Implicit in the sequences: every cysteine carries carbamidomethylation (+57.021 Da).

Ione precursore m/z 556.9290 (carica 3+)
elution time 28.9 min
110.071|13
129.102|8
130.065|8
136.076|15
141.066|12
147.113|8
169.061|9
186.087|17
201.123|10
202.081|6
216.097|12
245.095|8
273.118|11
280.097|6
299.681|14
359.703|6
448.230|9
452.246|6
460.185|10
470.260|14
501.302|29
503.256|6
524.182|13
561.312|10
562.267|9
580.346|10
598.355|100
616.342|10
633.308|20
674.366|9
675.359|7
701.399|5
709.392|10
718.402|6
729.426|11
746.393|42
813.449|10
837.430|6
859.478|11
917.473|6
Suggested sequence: ANSPDAM[+31.9898]LYLNHYK
How sure: very low, 35%
Other contenders: something unlisted - medium, 65%
Neutral mass: 1667.765 Da
Peak annotations:
m/z 186.087: b2
m/z 136.076: Imm-Y
m/z 110.071: Imm-H
m/z 273.118: b3
m/z 169.061: b2-NH3
m/z 674.366: y5
m/z 129.102: y1-H2O
m/z 147.113: y1
m/z 837.430: y6

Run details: The digesting enzyme was trypsin. Instrument and fragmentation method: Q Exactive, HCD.